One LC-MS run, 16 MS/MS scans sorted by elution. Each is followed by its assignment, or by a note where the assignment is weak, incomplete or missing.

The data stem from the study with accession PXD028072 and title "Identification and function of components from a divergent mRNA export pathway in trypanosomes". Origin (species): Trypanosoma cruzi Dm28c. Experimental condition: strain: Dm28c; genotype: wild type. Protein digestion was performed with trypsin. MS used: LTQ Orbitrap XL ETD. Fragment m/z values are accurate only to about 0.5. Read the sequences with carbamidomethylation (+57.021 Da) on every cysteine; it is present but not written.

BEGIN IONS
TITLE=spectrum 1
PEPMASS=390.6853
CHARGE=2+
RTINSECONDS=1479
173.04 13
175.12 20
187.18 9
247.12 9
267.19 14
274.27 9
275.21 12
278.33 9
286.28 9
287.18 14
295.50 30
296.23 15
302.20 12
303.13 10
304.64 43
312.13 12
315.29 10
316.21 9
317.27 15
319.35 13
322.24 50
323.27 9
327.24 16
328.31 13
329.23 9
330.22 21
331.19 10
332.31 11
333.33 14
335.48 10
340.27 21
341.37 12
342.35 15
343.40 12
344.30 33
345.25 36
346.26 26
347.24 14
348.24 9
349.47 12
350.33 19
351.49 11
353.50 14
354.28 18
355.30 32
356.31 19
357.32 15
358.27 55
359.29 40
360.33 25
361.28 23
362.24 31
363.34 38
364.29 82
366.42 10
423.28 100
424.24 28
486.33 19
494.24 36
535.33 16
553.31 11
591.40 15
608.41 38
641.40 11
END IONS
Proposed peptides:
1. GDNATFR (strong)
Molecular formula: C32H49N11O12
Fragment ions:
y1 175.12
y2 322.24
y3 423.28
y4 494.24
y5 608.41
y5++ 304.64
y6++ 362.24
b2 173.04
b3 287.18
b4 358.27
y3 isotope 424.24

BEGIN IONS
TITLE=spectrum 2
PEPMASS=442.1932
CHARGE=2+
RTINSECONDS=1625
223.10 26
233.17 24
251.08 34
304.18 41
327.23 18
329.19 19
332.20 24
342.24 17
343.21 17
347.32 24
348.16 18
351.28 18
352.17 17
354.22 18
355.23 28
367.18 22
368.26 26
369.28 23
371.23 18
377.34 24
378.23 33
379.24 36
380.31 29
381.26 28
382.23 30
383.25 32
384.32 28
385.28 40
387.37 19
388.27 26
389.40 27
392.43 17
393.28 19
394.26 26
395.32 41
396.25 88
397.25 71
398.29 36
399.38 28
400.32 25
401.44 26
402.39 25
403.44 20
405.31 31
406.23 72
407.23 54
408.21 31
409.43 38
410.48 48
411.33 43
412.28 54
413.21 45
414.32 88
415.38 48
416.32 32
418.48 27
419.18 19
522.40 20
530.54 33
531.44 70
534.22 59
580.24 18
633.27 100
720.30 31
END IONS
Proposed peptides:
1. YSVDDER (strong)
Molecular formula: C36H54N10O16
Fragment ions:
y2 304.18
y3 419.18
y4 534.22
y5 633.27
y6 720.30
b2 251.08
b5 580.24
b2-H2O 233.17
b3-H2O 332.20
a2 223.10

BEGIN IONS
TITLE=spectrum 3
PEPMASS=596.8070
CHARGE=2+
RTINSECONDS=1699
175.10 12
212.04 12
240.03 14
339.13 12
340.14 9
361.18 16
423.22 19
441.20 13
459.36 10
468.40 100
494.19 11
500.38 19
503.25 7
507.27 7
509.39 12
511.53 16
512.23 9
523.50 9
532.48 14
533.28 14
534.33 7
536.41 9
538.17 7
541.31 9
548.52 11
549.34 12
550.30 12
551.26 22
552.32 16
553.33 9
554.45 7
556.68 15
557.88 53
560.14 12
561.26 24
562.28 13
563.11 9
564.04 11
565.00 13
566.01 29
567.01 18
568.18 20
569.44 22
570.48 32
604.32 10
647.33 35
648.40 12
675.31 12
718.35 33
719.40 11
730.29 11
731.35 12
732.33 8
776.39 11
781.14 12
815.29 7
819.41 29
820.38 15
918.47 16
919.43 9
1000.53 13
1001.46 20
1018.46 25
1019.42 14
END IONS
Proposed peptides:
1. QEVTAFRGER (moderate)
Fragment ions:
y1 175.10
y3 361.18
y8++ 468.40
b9 1018.46
y5-NH3 647.33
y6-NH3 718.35
y7-NH3 819.41
y8-NH3 918.47
b2-H2O 240.03
b3-H2O 339.13
b4-NH3 441.20
b5-NH3 512.23
b7-NH3 815.29
b9-H2O 1000.53
b9-NH3 1001.46
y5-NH3 isotope 648.40
y6-NH3 isotope 719.40
y7-NH3 isotope 820.38
y8-NH3 isotope 919.43
b9 isotope 1019.42

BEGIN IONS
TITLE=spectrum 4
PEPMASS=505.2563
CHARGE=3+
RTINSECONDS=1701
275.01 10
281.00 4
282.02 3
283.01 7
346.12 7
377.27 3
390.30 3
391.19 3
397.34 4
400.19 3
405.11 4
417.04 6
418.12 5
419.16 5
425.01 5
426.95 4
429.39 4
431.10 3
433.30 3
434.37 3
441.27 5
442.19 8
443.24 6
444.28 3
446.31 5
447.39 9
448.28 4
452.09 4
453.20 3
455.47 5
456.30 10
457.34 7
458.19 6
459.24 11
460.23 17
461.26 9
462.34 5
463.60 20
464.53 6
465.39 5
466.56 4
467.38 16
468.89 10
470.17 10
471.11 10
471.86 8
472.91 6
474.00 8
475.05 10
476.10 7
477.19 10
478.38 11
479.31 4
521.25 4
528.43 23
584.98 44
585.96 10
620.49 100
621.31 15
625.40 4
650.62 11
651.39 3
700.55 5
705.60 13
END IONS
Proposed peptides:
1. NCAINDQNKPAIR (moderate)
Fragment ions:
y4 456.30
y9++ 528.43
y10++ 584.98
y11++ 620.49
y12+++ 467.38
b2 275.01
b3 346.12
b4 459.24

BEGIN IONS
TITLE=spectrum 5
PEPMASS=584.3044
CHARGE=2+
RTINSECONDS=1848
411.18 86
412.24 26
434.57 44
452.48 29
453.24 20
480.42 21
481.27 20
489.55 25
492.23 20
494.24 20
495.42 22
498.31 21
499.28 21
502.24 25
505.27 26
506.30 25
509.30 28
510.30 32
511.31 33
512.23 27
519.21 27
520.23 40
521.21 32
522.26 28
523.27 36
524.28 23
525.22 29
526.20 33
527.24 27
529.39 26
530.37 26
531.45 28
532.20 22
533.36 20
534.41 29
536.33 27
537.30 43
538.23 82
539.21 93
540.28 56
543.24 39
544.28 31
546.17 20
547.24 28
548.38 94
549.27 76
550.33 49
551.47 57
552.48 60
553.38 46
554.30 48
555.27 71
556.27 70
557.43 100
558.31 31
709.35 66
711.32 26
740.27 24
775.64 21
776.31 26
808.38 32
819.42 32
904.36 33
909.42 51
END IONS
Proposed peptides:
1. NGSTVQAVYTK (strong)
Molecular formula: C50H82N14O18
Fragment ions:
y3 411.18
y4 510.30
y6 709.35
y7 808.38
y8 909.42
y4-H2O 492.23
b8-NH3 740.27
y3 isotope 412.24

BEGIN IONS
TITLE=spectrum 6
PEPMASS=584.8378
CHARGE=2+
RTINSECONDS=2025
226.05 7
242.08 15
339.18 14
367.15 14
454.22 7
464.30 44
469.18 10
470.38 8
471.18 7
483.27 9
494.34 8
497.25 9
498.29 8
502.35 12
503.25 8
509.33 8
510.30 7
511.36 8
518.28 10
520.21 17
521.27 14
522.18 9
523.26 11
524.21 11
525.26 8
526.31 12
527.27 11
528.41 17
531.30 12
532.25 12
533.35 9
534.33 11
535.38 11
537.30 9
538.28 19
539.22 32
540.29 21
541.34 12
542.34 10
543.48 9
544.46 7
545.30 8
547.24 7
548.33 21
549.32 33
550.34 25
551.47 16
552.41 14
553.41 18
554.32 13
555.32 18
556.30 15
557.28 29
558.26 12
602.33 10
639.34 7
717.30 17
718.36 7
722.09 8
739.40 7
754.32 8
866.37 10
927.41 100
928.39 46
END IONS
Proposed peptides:
1. LKPLDAEVQR (strong)
Molecular formula: C51H89N15O16
Fragment ions:
y4 531.30
y5 602.33
y6 717.30
y8 927.41
y8++ 464.30
y9++ 528.41
b2 242.08
b3 339.18
b8 866.37
b5-H2O 549.32
a7 739.40
y6 isotope 718.36
y8 isotope 928.39

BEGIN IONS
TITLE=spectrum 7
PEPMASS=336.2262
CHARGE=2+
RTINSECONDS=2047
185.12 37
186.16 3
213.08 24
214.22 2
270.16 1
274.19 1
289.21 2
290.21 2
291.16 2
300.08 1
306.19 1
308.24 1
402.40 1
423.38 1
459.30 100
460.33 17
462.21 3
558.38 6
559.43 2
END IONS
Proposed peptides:
1. LVGLAAK (moderate)
Fragment ions:
y3 289.21
y5 459.30
y6 558.38
b2 213.08
a2 185.12
y5 isotope 460.33
y6 isotope 559.43

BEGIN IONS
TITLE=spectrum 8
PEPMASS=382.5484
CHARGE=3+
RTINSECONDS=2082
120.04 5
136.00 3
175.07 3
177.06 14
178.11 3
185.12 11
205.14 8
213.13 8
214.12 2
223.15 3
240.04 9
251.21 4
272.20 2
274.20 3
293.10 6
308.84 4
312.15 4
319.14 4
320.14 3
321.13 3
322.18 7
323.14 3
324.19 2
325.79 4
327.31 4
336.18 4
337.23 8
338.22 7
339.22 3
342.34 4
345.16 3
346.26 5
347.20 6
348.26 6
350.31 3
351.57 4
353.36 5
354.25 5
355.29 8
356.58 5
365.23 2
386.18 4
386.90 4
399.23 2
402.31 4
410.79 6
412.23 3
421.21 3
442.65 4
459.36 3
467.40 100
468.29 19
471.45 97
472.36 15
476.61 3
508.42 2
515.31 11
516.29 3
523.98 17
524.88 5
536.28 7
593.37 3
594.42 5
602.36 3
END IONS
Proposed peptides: no confident match

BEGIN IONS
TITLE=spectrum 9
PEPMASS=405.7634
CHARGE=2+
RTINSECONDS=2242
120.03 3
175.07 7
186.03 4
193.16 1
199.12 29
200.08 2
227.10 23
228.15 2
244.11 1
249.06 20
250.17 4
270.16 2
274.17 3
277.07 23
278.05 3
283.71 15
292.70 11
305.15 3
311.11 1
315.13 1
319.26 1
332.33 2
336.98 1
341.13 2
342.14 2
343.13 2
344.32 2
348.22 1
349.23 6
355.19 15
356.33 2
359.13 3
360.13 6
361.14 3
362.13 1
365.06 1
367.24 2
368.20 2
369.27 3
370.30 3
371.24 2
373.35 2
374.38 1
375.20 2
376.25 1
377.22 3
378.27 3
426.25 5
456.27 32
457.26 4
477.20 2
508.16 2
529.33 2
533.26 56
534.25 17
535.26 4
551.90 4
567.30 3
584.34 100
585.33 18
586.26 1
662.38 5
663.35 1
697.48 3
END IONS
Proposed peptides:
1. IIQAPLR (moderate)
Fragment ions:
y1 175.07
y4 456.27
y5 584.34
y5++ 292.70
y6 697.48
y6++ 349.23
b2 227.10
b3 355.19
b4 426.25
y3-H2O 367.24
y5-NH3 567.30
a2 199.12
b3 isotope 356.33
y4 isotope 457.26
y5 isotope 585.33

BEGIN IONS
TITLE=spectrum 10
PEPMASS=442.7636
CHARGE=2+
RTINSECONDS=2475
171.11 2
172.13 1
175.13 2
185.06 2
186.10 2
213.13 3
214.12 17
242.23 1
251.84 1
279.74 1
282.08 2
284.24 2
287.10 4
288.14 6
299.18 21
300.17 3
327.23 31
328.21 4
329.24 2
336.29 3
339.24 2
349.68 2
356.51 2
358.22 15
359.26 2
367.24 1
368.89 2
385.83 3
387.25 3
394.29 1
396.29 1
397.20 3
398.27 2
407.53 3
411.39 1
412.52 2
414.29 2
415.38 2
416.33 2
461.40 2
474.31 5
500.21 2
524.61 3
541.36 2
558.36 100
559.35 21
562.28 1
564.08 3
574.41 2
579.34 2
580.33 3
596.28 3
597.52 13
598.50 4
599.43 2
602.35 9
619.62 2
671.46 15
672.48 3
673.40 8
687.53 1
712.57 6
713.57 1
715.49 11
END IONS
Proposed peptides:
1. GGVIPSLNK (strong)
Molecular formula: C39H69N11O12
Fragment ions:
y5 558.36
y6 671.46
b3 214.12
b4 327.23
y5-NH3 541.36
a4 299.18
y5 isotope 559.35
y6 isotope 672.48

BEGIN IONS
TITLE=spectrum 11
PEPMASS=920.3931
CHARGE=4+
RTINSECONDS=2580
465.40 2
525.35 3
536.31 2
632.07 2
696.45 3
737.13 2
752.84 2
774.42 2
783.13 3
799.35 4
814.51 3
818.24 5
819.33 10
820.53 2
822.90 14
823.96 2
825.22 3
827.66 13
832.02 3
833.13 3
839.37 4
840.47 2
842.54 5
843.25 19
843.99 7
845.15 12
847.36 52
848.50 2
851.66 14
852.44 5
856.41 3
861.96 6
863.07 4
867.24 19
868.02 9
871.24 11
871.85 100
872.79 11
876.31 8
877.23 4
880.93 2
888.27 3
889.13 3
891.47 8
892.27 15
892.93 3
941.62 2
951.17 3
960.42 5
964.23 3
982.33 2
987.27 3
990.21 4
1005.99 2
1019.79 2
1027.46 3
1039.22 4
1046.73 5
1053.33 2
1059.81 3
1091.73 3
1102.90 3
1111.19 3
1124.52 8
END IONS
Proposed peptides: unknown

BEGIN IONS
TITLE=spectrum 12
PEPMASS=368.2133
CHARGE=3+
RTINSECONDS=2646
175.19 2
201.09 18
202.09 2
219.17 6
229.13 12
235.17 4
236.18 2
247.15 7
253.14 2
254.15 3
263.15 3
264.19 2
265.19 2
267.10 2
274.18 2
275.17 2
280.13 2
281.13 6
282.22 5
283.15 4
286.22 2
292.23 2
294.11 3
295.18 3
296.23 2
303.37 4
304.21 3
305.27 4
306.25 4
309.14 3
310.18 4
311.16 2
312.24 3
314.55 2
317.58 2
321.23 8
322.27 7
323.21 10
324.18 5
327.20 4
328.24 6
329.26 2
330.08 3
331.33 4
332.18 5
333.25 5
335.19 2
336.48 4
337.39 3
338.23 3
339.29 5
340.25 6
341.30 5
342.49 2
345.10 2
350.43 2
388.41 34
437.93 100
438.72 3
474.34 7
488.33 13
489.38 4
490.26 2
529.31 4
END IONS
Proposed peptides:
1. DLVFVPEKR (moderate)
Fragment ions:
y4 529.31
y6++ 388.41
y7++ 437.93
b2 229.13
b3 328.24
a2 201.09

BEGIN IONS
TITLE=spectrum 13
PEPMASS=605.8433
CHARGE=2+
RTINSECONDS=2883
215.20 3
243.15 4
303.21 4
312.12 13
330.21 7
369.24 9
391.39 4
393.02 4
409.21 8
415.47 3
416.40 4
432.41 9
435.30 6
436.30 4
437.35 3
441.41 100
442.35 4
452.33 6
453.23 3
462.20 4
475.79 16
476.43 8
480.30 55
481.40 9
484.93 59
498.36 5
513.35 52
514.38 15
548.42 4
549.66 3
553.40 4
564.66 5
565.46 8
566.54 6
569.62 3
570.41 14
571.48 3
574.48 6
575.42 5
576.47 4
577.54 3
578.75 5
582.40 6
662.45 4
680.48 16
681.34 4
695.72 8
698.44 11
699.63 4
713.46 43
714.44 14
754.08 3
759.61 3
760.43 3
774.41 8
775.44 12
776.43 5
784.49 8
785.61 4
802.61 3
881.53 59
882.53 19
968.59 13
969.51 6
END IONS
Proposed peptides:
1. ELSPALSPLQR (very strong)
Molecular formula: C53H91N15O17
Fragment ions:
y2 303.21
y3 416.40
y4 513.35
y6 713.46
y7 784.49
y8 881.53
y8++ 441.41
y9 968.59
y9++ 484.93
b2 243.15
b3 330.21
b5 498.36
b7 698.44
y5-H2O 582.40
y8-H2O++ 432.41
y9-H2O++ 475.79
b3-H2O 312.12
b4-H2O 409.21
b5-H2O 480.30
b7-H2O 680.48
a2 215.20
b5-H2O isotope 481.40
y4 isotope 514.38
b7-H2O isotope 681.34
b7 isotope 699.63
y6 isotope 714.44
y7 isotope 785.61
y8 isotope 882.53
y9 isotope 969.51

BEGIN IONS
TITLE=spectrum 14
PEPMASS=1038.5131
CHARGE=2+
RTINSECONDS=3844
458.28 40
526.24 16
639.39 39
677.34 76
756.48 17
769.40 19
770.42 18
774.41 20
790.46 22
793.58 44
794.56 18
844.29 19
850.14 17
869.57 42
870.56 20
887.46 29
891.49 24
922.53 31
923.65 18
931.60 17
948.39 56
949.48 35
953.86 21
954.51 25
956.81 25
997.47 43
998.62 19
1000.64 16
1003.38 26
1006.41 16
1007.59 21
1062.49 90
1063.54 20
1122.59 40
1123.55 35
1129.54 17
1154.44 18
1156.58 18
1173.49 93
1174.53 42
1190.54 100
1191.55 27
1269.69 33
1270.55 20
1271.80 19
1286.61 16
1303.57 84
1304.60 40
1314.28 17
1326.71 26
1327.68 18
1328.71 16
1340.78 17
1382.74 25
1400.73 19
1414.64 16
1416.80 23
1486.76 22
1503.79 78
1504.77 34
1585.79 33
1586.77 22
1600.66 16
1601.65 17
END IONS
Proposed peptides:
1. VDYIGDSGFSLEYTAPLTK (strong)
Molecular formula: C95H142N20O32
Fragment ions:
y4 458.28
y8 922.53
y10 1122.59
y11 1269.69
y12 1326.71
y15 1585.79
y16++ 850.14
y17++ 931.60
b9 954.51
b11 1154.44
b15-H2O 1600.66
y7 or y15++ 793.58
y8 isotope 923.65
y10 isotope 1123.55
y11 isotope 1270.55
y12 isotope 1327.68
y15 isotope 1586.77
b15-H2O isotope 1601.65

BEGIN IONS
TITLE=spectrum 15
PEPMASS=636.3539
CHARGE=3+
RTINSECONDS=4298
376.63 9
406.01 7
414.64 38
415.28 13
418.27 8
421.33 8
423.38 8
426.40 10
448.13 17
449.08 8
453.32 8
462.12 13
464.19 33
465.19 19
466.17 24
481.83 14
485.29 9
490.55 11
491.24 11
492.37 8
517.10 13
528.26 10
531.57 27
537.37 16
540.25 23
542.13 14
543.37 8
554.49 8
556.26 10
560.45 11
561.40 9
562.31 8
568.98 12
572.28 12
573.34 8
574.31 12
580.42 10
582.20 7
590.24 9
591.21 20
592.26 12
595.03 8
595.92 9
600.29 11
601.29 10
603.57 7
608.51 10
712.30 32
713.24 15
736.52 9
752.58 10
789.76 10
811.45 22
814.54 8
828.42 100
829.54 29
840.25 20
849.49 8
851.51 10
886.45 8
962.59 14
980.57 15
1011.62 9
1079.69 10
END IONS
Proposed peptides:
1. EVPDEALLLVPLTVNER (strong)
Molecular formula: C85H143N21O28
Fragment ions:
y3 418.27
y4 517.10
y7 828.42
y7++ 414.64
y8++ 464.19
y15++ 840.25
b9 980.57
b10 1079.69
b10++ 540.25
y5-H2O 600.29
y7-NH3 811.45
y7 isotope 829.54

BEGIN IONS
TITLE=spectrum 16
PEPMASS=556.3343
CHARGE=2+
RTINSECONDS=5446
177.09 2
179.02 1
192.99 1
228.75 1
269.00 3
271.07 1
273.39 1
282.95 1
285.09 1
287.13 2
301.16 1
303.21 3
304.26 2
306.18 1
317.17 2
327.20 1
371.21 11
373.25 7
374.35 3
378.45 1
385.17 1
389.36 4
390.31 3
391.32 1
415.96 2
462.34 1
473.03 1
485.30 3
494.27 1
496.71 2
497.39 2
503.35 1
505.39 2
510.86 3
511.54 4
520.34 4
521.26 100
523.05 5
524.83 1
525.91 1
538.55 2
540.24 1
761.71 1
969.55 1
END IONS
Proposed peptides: no confident match